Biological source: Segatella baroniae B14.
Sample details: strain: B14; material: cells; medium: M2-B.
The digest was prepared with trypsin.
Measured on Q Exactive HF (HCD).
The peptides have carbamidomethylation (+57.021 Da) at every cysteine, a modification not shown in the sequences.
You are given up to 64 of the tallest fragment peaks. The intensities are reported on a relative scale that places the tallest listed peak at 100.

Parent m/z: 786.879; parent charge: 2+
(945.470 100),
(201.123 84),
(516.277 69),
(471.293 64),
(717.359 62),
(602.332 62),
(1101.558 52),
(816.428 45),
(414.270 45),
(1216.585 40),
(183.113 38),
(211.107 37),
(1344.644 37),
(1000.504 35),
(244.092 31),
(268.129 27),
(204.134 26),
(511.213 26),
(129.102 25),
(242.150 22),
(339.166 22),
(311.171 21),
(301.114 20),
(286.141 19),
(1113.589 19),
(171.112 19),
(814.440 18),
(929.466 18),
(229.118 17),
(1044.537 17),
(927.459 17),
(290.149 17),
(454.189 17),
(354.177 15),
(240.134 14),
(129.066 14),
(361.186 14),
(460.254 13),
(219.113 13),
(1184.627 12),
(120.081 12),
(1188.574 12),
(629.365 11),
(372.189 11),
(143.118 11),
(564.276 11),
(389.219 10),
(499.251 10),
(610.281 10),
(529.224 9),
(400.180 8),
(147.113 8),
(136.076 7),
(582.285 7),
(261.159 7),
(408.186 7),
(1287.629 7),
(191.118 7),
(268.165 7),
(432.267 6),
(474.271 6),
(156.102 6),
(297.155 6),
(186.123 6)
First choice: EVGADGVEVDMGPLGK
Reliability: 99%
Lower-ranked matches: -
Mods: none; Molecular formula: C66H109N17O25S; Cleavages seen: 13 of 15; From protein: Xylose isomerase domain protein TIM barrel (PBR_1237, D8DYY8); Taxon: Segatella baroniae; Residues the ladder does not order: E1-V2, P13-L14
Marked peaks: 945.470 y9; 201.123 a2; 471.293 y5; 717.359 y7; 602.332 y6; 1101.558 y11; 816.428 y8; 414.270 y4; 1216.585 y12; 211.107 b2-H2O; 1344.644 y14; 244.092 internal GAD; 268.129 b3-H2O; 204.134 y2; 511.213 b6-H2O; 129.102 y1-H2O; 339.166 b4-H2O; 301.114 internal GADG; 286.141 b3; 171.112 internal LG; 229.118 b2; 1044.537 y10; 927.459 y9-H2O; 454.189 b5-H2O; 129.066 internal GA; 143.118 internal LG-CO; 610.281 b7-H2O; 529.224 b6; 147.113 y1; 1287.629 y13; 268.165 internal GPL; 186.123 y2-H2O